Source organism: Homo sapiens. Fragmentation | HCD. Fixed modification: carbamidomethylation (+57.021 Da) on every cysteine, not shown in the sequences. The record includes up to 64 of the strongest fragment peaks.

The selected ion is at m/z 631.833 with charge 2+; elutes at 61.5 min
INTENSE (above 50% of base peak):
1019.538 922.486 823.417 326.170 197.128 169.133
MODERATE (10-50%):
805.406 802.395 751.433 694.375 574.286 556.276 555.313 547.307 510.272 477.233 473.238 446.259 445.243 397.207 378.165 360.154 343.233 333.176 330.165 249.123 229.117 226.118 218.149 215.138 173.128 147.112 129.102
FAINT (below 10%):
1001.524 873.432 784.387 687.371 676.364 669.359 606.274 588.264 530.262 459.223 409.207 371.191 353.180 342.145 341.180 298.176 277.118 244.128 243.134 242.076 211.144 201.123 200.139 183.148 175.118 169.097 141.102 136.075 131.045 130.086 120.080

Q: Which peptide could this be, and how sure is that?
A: (+43.01)-SLPVEFTIDAK
Confidence: 99%

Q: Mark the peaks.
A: 823.417: y7; 169.133: int. PV-CO; 1019.538: y9; 326.170: int. PVE; 922.486: y8; 197.128: int. PV; 218.149: y2; 694.375: y6; 226.118: b2-H2O; 333.176: y3; 510.272: y9^2; 547.307: y5; 473.238: int. PVEF; 129.102: y1-H2O; 574.286: int. PVEFT; 147.112: y1; 446.259: y4; 805.406: y7-H2O; 360.154: int. EFT-H2O; 330.165: int. TID; 215.138: int. TI; 229.117: int. VE; 477.233: int. VEFT; 378.165: int. EFT; 249.123: int. FT; 201.123: y2-NH3; 244.128: b2; 130.086: y1-NH3; 277.118: int. EF; 183.148: int. LP-CO; 211.144: int. LP; 120.080: imm F; 1001.524: y9-H2O; 200.139: y2-H2O; 341.180: b3; 131.045: b1; 687.371: int. PVEFTI; 676.364: y6-H2O

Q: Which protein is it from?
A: Filamin-A (FLNA, P21333), residues 1563 to 1573.

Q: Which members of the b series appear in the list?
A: b1, b2 and b3.